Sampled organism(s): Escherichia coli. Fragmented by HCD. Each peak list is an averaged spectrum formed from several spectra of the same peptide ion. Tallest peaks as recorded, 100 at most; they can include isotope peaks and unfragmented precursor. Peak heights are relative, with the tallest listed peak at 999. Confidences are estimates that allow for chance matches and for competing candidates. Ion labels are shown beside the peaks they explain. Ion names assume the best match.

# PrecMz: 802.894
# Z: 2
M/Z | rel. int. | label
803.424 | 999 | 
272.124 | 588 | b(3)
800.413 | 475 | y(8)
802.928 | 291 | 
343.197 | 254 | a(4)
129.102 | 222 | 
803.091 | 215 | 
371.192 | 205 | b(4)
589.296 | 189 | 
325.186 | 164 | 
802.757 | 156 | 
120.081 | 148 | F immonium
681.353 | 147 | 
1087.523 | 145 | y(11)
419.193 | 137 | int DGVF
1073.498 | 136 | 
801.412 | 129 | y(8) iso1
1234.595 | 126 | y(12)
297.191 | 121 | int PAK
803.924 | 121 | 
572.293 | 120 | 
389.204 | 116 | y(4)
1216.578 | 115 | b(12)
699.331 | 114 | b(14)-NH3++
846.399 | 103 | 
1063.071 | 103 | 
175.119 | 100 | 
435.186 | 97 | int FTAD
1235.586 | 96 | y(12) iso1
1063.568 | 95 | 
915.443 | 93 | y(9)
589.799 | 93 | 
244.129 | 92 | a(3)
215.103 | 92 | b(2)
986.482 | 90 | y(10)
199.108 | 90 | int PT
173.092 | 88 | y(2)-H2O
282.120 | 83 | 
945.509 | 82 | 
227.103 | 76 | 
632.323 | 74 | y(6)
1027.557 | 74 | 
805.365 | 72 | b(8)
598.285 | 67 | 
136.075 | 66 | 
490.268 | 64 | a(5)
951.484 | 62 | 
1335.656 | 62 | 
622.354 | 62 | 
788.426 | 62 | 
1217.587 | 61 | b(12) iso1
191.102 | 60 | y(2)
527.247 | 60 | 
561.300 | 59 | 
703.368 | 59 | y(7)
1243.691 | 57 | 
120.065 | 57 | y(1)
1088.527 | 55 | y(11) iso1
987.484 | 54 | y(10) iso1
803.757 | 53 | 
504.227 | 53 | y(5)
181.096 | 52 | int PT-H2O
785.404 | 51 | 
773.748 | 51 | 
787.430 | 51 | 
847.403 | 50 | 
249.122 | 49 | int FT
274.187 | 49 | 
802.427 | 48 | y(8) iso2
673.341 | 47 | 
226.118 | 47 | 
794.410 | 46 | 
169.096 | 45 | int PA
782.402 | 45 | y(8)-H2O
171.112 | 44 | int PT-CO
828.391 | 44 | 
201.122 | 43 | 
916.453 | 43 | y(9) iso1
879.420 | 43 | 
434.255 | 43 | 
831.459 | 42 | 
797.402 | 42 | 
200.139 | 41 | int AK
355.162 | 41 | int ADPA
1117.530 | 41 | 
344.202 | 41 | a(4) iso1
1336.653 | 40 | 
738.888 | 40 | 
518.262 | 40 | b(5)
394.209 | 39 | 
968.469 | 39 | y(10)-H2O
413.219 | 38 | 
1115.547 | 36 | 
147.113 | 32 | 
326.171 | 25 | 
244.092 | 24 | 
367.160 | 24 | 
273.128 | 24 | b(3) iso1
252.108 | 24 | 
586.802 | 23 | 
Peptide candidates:
  VDGVFTADPAKDPTAT (0.99)
PTMs: none
Species: Escherichia coli
Order not fixed by the main ion series: V1-D2, P13-T14